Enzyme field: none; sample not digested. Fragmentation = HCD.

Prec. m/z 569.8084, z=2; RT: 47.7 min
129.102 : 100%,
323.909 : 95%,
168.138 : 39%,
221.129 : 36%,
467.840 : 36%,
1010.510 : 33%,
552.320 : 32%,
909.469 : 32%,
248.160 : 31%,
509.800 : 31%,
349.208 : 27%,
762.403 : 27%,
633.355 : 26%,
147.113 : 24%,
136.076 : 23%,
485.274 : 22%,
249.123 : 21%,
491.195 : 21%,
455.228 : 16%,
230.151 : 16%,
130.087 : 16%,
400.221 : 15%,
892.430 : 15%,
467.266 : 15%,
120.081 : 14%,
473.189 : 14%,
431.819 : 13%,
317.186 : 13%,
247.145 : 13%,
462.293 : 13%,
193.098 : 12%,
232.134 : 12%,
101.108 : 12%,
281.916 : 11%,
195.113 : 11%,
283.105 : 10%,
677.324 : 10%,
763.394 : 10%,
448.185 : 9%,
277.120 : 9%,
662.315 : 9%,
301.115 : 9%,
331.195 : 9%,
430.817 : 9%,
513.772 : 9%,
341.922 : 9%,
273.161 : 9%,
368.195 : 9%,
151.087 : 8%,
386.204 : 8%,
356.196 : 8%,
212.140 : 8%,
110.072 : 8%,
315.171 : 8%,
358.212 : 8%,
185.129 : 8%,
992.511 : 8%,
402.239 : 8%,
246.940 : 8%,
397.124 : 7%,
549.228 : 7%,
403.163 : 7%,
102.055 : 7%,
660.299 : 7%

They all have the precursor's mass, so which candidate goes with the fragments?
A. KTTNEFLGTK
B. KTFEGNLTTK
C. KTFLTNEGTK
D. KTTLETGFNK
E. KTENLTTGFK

B: KTFEGNLTTK. How many b and y ions does each candidate match? 7 for A, 12 for B, 7 for C, 6 for D and 5 for E.

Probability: 0.99
Annotation: 147.11 = y1+, 248.16 = y2+, 349.21 = y3+, 462.29 = y4+, 633.36 = y6+, 317.19 = y6++, 762.40 = y7+, 909.47 = y8+, 1010.51 = y9+, 230.15 = b2+, 677.32 = b6+, 992.51 = b9+, 129.10 = y1-H2O+, 130.09 = y1-NH3+, 331.20 = y3-H2O+, 892.43 = y8-NH3+, 212.14 = b2-H2O+, 660.30 = b6-NH3+, 101.11 = a1+, 283.11 = int EGN-H2O, 301.12 = int EGN, 386.20 = int GNLT, 448.19 = int FEGN, 102.06 = immonium E, 120.08 = immonium F